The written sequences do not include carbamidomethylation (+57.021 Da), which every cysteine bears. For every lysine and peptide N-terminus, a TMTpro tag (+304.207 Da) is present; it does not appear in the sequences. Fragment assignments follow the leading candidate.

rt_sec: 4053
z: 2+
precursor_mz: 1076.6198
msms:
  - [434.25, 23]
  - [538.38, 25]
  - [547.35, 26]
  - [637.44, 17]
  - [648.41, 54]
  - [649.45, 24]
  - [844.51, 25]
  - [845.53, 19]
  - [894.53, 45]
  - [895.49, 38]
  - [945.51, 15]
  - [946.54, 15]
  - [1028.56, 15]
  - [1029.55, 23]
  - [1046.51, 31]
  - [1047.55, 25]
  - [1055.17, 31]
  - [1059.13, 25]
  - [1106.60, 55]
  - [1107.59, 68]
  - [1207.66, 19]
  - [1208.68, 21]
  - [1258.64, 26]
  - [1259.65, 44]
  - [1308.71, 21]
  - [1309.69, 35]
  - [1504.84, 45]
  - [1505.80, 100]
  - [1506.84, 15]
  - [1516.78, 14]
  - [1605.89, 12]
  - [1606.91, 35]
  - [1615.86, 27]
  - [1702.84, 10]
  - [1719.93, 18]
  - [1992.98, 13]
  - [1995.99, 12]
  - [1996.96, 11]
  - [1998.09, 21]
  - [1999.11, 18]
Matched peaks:
1106.60: y8
648.41: b3
894.53: y6
1504.84: y12
1046.51: b7
1258.64: b9
547.35: b2
844.51: b5
1047.55: b7 iso1
538.38: y2
649.45: b3 iso1
434.25: b1
1029.55: b7-NH3
1308.71: y10
1207.66: y9
637.44: y3
1028.56: b7-H2O
945.51: b6
1605.89: y13
Assignment: EITPVTTPDGTVVSK
Est. probability: 0.99
Lower-ranked matches: none found
Formula: C83[13C]14H164N18[15N]4O31
Calculated mass: 2151.2284 Da
Precursor error: -1.6 ppm
Intensity explained: 47%
Cleavages seen: 9 of 14
Protein match: 3-ketoacyl-CoA thiolase, Acetyl-CoA acetyltransferase (KY5_3277, A0A291Q9Z2)
Residues: 213-227
Organism: Streptomyces formicae
Neutral mass: 2151.225 Da
Order not fixed by the main ion series: P4-V5, P8-D9, G10-V12, S14-K15

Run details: This sample is of Streptomyces formicae origin. Sample details: material: whole-cell biomass; medium: SFM agar; time: 5 days growth. Proteins were digested with trypsin. Which instrument and fragmentation? Orbitrap Eclipse and CID. Fragments were measured at unit resolution, so match them within 0.5 m/z.